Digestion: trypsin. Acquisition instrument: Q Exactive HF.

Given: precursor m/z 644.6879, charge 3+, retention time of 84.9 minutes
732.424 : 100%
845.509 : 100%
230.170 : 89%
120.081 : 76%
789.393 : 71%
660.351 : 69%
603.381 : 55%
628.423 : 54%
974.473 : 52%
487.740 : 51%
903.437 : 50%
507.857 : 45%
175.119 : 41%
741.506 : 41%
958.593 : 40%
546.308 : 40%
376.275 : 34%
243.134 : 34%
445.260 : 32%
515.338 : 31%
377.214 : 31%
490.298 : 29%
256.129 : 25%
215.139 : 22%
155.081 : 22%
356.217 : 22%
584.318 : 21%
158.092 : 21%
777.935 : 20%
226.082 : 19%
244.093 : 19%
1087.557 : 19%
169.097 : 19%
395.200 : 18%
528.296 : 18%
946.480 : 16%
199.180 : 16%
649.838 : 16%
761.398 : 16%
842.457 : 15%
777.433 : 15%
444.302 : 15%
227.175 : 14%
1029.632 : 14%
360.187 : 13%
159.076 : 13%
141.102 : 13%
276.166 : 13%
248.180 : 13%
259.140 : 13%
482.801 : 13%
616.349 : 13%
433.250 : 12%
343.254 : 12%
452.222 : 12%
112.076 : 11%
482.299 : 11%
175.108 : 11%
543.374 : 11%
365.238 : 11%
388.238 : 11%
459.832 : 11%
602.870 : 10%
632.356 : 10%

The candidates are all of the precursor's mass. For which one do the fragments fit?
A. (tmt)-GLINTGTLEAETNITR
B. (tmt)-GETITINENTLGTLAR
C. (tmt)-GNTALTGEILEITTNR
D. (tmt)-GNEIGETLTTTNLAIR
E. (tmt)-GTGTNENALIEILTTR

It's E: (tmt)-GTGTNENALIEILTTR. Matched b and y fragment ions: 2 for A, 3 for B, 1 for C, 2 for D and 17 for E.

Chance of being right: 0.99
Fragment matches: 158.09 (y1-NH3), 159.08 (internal TG), 175.12 (y1), 199.18 (internal LI-CO), 215.14 (internal LT), 226.08 (internal NE-H2O), 227.18 (internal LI), 230.17 (cleaved tag), 243.13 (internal IE), 244.09 (internal NE), 259.14 (y2-NH3), 276.17 (y2), 356.22 (internal LIE), 360.19 (y3-NH3), 377.21 (y3), 388.24 (b2), 445.26 (b3), 490.30 (y4), 528.30 (b4-H2O), 546.31 (b4), 603.38 (y5), 632.36 (a5), 660.35 (b5), 732.42 (y6), 761.40 (a6), 789.39 (b6), 845.51 (y7), 903.44 (b7), 946.48 (a8), 958.59 (y8), 974.47 (b8), 1029.63 (y9), 1087.56 (b9)